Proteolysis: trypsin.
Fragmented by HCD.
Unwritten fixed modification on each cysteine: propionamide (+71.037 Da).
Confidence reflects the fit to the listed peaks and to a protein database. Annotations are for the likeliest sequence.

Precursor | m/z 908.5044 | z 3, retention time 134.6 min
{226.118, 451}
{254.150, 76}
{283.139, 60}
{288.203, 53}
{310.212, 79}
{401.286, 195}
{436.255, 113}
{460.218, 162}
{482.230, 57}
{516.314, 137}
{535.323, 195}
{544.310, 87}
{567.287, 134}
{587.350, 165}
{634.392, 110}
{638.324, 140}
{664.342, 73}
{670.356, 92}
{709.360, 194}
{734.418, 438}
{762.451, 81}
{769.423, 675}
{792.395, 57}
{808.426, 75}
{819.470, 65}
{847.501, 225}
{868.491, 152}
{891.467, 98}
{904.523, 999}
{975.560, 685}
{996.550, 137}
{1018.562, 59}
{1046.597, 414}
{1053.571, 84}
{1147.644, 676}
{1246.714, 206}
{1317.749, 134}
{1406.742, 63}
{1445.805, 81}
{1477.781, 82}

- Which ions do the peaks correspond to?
  226.118 (int. PQ); 283.139 (int. QGP); 288.203 (y(2)); 310.212 (int. PLV); 401.286 (y(3)); 436.255 (int. PQPL); 460.218 (b(4)); 516.314 (y(4)); 535.323 (int. PQPLV); 587.350 (y(5)); 634.392 (int. PQPLVV); 670.356 (b(6)); 734.418 (y(6)); 769.423 (b(7)); 847.501 (y(7)); 868.491 (b(8)); 904.523 (y(8)); 975.560 (y(9)); 996.550 (b(9)); 1018.562 (y(22)-H2O^2); 1046.597 (y(10)); 1053.571 (b(10)); 1147.644 (y(11)); 1246.714 (y(12)); 1317.749 (y(13)); 1406.742 (b(15)); 1445.805 (y(15)); 1477.781 (b(16))

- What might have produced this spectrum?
  YAPQPLVVQGPGAGAAVTAAGIFADLIR (0.99)